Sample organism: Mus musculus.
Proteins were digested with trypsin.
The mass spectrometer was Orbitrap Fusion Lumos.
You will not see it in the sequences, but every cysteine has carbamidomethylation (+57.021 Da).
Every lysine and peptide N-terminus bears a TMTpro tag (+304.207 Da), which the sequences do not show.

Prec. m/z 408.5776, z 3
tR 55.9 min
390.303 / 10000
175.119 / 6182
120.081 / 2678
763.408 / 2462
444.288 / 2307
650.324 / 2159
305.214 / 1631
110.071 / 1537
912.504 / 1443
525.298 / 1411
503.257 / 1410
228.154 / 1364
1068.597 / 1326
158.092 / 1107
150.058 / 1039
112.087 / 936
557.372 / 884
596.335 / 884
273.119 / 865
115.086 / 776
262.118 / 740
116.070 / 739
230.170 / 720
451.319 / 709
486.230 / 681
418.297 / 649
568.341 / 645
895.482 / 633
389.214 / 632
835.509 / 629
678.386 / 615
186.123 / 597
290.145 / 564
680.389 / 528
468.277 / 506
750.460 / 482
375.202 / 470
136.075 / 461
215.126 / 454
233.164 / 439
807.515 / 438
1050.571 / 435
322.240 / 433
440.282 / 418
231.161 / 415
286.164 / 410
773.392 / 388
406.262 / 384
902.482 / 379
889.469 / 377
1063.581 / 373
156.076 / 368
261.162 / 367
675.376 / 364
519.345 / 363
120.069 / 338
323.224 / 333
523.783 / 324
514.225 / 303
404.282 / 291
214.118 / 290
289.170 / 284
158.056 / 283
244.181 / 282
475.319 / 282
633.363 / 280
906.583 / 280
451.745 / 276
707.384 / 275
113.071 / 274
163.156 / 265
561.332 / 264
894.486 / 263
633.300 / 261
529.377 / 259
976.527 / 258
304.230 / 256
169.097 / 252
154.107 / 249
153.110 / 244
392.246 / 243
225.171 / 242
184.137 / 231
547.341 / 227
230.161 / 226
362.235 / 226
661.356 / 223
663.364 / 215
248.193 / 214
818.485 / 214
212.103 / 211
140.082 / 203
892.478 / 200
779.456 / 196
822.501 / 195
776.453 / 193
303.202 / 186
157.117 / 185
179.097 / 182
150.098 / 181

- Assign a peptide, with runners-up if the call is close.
  RLFNVDR 99%

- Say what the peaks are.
  y1 = 175.119, immonium F = 120.081, y6 = 763.408, y5 = 650.324, intact tag = 305.214, y4 = 503.257, y1-NH3 = 158.092, immonium R-NH3 = 112.087, b2-NH3 = 557.372, y2-NH3 = 273.119, y4-NH3 = 486.230, y3 = 389.214, b4 = 835.509, y2 = 290.145, internal-LFN = 375.202, a4 = 807.515, b1 2+ = 231.161, y5-NH3 = 633.300, b4-NH3 = 818.485

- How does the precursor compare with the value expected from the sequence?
  Calculation gives m/z 408.5775, hence an error of +0.2 ppm.

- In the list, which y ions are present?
  y1, y2, y3, y4, y5 and y6.

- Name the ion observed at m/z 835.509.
  m/z 835.509 = b4; the first 4 residues (RLFN), charge 1+.

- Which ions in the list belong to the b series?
  b1 and b4.